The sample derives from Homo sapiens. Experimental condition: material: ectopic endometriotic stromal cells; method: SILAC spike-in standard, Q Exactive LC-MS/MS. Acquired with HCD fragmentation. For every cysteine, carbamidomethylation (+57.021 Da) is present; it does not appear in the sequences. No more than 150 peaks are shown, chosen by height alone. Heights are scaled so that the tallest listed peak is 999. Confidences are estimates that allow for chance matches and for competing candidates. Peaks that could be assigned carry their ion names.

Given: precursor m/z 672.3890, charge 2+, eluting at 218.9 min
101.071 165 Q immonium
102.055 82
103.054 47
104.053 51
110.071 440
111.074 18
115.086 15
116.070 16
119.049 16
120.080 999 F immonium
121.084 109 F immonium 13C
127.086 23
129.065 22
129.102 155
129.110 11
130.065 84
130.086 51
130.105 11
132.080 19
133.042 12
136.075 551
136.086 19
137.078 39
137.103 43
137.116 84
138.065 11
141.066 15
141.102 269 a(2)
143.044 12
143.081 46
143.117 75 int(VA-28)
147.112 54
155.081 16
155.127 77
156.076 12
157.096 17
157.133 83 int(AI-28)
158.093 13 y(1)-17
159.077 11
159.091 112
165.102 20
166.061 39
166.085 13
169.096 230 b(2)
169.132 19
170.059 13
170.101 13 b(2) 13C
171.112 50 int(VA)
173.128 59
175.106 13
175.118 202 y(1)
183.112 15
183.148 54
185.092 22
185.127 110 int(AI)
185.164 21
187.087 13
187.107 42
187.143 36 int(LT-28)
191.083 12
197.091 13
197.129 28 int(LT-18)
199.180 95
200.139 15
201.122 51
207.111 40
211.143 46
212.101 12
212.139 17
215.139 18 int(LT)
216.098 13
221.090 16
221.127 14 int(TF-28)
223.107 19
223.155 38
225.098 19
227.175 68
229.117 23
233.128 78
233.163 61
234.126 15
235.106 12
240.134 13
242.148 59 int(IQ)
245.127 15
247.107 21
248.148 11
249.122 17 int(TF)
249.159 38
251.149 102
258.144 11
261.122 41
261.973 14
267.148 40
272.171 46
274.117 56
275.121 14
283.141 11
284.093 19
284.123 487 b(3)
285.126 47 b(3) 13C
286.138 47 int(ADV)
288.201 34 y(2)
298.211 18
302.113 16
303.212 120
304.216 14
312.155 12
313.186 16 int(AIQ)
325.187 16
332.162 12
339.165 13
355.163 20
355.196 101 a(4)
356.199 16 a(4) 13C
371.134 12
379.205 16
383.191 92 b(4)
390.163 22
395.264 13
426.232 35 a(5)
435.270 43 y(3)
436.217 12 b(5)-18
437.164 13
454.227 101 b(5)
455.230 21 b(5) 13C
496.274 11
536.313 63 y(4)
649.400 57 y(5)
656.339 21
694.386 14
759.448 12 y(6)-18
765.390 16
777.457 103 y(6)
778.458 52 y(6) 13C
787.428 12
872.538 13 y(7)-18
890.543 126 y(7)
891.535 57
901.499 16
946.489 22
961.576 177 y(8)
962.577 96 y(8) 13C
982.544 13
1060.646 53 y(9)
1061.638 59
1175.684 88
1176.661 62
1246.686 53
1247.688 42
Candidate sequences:
* PADVAIQLTFLR (prob. 99%)
Chemical formula: C62H102N16O17 | Precursor error: +1.9 ppm | Matched intensity: 49% | From protein: Collagen alpha-1(I) chain (COL1A1, P02452) | Species: Homo sapiens | Stretches of unproven order: P1-A2